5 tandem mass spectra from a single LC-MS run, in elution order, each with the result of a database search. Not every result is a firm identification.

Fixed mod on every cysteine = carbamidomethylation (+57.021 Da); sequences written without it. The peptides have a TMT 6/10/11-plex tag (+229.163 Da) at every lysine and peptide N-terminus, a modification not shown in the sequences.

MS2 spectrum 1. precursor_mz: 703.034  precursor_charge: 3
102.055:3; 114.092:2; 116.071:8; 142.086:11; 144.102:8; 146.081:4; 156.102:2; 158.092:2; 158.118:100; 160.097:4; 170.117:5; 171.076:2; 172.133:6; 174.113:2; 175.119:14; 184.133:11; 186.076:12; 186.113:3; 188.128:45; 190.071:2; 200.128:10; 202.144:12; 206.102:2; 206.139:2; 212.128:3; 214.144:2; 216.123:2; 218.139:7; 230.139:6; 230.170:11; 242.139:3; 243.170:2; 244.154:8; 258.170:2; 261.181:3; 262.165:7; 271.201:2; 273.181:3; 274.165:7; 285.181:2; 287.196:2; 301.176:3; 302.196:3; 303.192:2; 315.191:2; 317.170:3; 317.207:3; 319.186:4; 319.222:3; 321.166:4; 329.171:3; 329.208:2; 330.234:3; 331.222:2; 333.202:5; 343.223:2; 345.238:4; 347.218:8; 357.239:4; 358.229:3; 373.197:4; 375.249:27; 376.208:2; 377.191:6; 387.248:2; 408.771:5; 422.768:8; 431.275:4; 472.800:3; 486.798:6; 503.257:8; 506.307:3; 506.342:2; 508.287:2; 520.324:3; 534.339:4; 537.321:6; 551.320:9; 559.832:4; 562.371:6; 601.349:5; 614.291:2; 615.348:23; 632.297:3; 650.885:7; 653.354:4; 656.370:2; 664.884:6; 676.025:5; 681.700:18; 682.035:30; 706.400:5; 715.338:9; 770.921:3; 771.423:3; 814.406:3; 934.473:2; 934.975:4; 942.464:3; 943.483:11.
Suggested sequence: QKEQEQVM[Oxidation]EAQER
P(correct): 90%
Marked peaks: [(102.055, "immonium E"), (158.092, "y1-NH3"), (175.119, "y1"), (230.170, "intact tag"), (330.234, "a1"), (358.229, "b1"), (422.768, "b3^2"), (486.798, "b4^2"), (503.257, "y4"), (551.320, "b5^2"), (614.291, "y5-H2O"), (615.348, "b6^2"), (632.297, "y5"), (656.370, "b7-NH3^2"), (664.884, "b7^2"), (681.700, "parent-CH4SO^3"), (682.035, "parent-CH4SO^3+i"), (715.338, "y6-CH4SO"), (814.406, "y7-CH4SO"), (942.464, "y8-CH4SO")]

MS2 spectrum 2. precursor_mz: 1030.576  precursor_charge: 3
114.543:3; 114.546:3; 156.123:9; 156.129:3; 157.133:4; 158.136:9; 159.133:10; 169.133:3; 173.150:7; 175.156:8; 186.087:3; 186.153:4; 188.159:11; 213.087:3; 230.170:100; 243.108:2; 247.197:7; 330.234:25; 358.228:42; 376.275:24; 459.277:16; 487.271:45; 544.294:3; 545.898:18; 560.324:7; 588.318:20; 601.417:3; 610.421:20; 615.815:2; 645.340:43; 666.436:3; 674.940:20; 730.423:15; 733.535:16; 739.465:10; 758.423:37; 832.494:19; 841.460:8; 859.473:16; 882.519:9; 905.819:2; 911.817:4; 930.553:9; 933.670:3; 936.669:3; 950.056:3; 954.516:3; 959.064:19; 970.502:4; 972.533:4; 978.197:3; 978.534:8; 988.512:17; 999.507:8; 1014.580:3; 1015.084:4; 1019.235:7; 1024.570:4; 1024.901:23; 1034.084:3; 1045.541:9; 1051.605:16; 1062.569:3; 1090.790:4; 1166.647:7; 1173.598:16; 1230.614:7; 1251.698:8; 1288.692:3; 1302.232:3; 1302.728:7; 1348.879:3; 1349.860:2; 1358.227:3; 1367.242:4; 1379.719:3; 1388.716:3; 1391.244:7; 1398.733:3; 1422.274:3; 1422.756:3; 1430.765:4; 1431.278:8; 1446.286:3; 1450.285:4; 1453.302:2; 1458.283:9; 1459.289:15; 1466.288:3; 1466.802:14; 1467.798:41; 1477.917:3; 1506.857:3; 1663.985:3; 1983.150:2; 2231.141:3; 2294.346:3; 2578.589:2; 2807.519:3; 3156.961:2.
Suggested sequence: QETGITEGQGPVGEEEEKKK
P(correct): 99%
Marked peaks: [(186.087, "int(GQ)"), (230.170, "intact tag"), (243.108, "int(GQG)"), (330.234, "a1"), (358.228, "b1"), (376.275, "y1"), (459.277, "a2"), (487.271, "b2"), (545.898, "y3^2"), (560.324, "a3"), (588.318, "b3"), (601.417, "y4-H2O^2"), (610.421, "y4^2"), (645.340, "b4"), (674.940, "y5^2"), (733.535, "y2"), (739.465, "y6^2"), (758.423, "b5"), (832.494, "y8^2"), (841.460, "b6-H2O"), (859.473, "b6"), (930.553, "y10^2"), (950.056, "y11-H2O^2"), (959.064, "y11^2"), (970.502, "b7-H2O"), (988.512, "b7"), (1014.580, "y12-NH3^2"), (1015.084, "y12-NH3^2+i"), (1024.570, "parent-H2O^3"), (1024.901, "parent-NH3^3"), (1045.541, "b8"), (1051.605, "y13^2"), (1090.790, "y3"), (1166.647, "y15^2"), (1173.598, "b9"), (1230.614, "b10"), (1251.698, "y17^2"), (1302.232, "y18^2"), (1302.728, "y18^2+i"), (1348.879, "y5"), (1358.227, "y19-NH3^2"), (1477.917, "y6"), (1663.985, "y8")]

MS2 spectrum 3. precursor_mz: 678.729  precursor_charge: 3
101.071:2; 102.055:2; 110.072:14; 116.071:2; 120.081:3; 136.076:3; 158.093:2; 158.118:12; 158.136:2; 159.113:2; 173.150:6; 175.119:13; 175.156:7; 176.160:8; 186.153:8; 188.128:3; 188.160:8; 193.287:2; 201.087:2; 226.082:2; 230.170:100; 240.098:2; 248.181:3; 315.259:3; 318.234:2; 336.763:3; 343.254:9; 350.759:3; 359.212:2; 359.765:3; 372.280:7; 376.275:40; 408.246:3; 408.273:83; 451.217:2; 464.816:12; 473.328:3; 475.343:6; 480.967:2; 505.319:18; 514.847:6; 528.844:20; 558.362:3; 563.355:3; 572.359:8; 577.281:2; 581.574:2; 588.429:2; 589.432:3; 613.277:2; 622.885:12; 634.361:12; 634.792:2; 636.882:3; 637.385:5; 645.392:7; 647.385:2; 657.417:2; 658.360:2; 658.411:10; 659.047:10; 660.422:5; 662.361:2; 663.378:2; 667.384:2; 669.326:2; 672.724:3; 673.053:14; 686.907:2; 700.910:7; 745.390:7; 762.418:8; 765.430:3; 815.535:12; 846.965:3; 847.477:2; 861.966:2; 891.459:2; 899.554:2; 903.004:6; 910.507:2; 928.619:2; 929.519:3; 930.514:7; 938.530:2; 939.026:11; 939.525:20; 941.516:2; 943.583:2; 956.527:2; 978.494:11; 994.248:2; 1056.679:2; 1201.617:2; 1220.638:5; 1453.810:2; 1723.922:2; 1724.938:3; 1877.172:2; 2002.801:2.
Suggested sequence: LKDLQSEQEEK
P(correct): 99%
Marked peaks: [(101.071, "immonium Q"), (102.055, "immonium E"), (230.170, "intact tag"), (315.259, "a1"), (343.254, "b1"), (350.759, "b2^2"), (376.275, "y1"), (408.273, "b3^2"), (464.816, "b4^2"), (505.319, "y2"), (528.844, "b5^2"), (563.355, "b6-H2O^2"), (572.359, "b6^2"), (634.361, "y3"), (636.882, "b7^2"), (672.724, "parent-H2O^3"), (673.053, "parent-NH3^3"), (700.910, "b8^2"), (745.390, "y4-NH3"), (762.418, "y4"), (765.430, "b9^2"), (815.535, "b3"), (891.459, "y5"), (928.619, "b4"), (978.494, "y6"), (1056.679, "b5"), (1201.617, "y8-H2O")]

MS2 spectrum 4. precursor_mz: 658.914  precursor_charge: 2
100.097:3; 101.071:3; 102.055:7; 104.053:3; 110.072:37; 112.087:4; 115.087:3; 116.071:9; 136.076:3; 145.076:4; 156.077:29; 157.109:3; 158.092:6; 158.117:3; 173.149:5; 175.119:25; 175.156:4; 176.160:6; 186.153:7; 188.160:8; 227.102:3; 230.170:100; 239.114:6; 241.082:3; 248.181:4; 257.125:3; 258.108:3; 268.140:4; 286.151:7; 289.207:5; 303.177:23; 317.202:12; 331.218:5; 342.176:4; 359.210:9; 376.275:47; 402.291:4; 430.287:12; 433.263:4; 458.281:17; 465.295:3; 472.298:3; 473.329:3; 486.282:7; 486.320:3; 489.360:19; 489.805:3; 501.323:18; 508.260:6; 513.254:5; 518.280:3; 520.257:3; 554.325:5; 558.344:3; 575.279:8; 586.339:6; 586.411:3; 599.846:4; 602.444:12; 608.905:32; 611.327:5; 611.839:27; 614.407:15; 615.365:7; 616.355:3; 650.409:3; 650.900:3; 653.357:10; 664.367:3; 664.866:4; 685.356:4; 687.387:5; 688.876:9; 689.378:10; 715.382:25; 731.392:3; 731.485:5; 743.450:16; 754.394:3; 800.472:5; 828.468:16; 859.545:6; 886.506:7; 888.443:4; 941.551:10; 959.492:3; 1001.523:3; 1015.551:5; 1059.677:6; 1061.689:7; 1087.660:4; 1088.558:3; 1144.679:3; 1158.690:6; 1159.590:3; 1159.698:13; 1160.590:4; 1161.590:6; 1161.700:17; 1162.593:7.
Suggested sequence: ELNEILK
P(correct): 60%
Also possible: EVEQLIK, 10%
Different peptides fit this precursor.
Marked peaks under the best match: [(102.055, "immonium E"), (230.170, "intact tag"), (331.218, "a1"), (359.210, "b1"), (376.275, "y1"), (472.298, "b2"), (489.360, "y2"), (558.344, "a3"), (586.339, "b3"), (602.444, "y3"), (687.387, "a4"), (715.382, "b4"), (731.485, "y4"), (800.472, "a5"), (828.468, "b5"), (941.551, "b6")]

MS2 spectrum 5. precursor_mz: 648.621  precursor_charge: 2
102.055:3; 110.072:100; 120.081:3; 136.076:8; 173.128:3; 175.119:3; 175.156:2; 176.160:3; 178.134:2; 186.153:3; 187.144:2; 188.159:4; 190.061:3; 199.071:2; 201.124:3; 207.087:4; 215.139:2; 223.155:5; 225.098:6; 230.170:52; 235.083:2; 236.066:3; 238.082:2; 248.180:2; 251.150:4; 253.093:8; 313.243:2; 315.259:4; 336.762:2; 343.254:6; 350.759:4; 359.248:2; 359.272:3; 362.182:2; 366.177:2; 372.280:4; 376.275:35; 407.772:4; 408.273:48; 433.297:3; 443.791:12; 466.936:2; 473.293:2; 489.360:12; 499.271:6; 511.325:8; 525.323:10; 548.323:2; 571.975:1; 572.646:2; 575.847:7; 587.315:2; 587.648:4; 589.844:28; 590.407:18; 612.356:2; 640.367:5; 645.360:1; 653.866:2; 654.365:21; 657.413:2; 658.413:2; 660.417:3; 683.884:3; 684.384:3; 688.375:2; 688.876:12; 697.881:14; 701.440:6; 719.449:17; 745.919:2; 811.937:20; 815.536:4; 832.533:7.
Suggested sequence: unassigned

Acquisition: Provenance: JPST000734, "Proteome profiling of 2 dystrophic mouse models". The sample derives from Mus musculus. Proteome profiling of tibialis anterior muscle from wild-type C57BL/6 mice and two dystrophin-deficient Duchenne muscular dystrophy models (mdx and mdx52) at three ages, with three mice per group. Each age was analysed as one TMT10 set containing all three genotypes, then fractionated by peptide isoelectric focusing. Experimental condition: strain: C57BL/6 background; material: tibialis anterior muscle; health: mixed: healthy and Duchenne muscular dystrophy models; multiplexed genotypes: wild type, mdx, mdx52 (3 mice each); fraction: IEF fraction 51. The peptides come from proteins digested with trypsin. For these measurements the instrument was Q Exactive and fragmentation was done by HCD.